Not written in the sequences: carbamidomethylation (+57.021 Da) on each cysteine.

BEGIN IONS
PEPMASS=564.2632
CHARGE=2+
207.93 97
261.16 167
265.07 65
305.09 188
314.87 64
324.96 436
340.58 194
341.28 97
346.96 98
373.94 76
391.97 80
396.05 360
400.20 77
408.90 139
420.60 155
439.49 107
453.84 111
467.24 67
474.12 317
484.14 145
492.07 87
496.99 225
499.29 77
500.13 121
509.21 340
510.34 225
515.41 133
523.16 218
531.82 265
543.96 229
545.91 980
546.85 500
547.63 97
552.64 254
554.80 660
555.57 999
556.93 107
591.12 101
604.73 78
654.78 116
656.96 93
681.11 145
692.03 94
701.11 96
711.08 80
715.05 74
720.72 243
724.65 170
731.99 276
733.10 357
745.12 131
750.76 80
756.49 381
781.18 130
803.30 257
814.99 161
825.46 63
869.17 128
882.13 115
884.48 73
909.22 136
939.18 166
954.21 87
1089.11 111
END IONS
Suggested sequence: (pyro)-QGGVAGNSGGGQR
ID confidence: probable
PTMs: cyclisation to pyroglutamate on the N-terminus
Elemental formula: C43H70N18O18
Theoretical neutral mass: 1126.5115 Da
Share of listed intensity explained: 24%
Bond coverage: 5 of 12
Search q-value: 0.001
Species: Ceratopteris richardii
What each peak is: 207.93 b3-H2O | 324.96 b4 | 396.05 b5 | 400.20 y4-NH3 | 474.12 y5 | 509.21 y12²⁺ | 555.57 parent-H2O²⁺ | 711.08 b9 | 715.05 y8-NH3 | 803.30 y9

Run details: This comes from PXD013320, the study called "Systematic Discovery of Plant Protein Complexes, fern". Material from Ceratopteris richardii was analysed. Sample details: run type: fraction series; material: frond extract; extract: native extract, size exclusion chromatography. Protease: trypsin. Data were collected on Orbitrap Fusion. Fragments were measured at unit resolution, so match them within 0.5 m/z.